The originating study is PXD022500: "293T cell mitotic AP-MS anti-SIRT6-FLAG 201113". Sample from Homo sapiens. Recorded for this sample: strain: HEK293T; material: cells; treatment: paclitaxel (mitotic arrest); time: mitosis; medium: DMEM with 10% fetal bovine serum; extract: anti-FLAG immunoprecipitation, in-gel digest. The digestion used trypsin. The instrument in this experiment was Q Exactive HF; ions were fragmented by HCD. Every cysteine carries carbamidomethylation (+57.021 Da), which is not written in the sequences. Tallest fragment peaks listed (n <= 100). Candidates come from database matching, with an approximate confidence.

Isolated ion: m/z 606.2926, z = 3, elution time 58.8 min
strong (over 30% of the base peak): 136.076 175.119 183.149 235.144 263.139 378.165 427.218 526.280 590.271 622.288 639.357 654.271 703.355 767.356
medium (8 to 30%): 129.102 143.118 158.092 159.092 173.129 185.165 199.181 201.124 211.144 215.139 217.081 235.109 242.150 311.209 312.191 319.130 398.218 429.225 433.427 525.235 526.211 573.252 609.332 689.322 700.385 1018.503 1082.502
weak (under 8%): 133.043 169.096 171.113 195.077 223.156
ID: YVDFPITDVLQM[Oxidation]M[Oxidation]GR
Probability: 99%
Modifications: oxidation on M12 and oxidation on M13; Molecular formula: C80H125N19O25S2; Precursor mass error: +1.3 ppm; Matched intensity: 72%; Bond coverage: 9 of 14; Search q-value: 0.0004; Source protein: Activating signal cointegrator 1 complex subunit 3 (ASCC3, Q8N3C0); Protein positions: 1675-1689; Precursor neutral mass: 1815.856 Da
Identified fragments: 136.076 Y immonium; 158.092 y1-NH3; 175.119 y1; 183.149 int(PI-CO); 211.144 int(PI); 215.139 int(IT); 217.081 int(TD); 235.144 a2; 242.150 int(LQ); 263.139 b2; 312.191 int(PIT); 378.165 b3; 427.218 int(PITD); 525.235 b4; 526.211 y4; 590.271 y5-CH4SO; 622.288 b5; 654.271 y5; 703.355 y6-CH4SO; 767.356 y6; 1018.503 y9-CH4SO; 1082.502 y9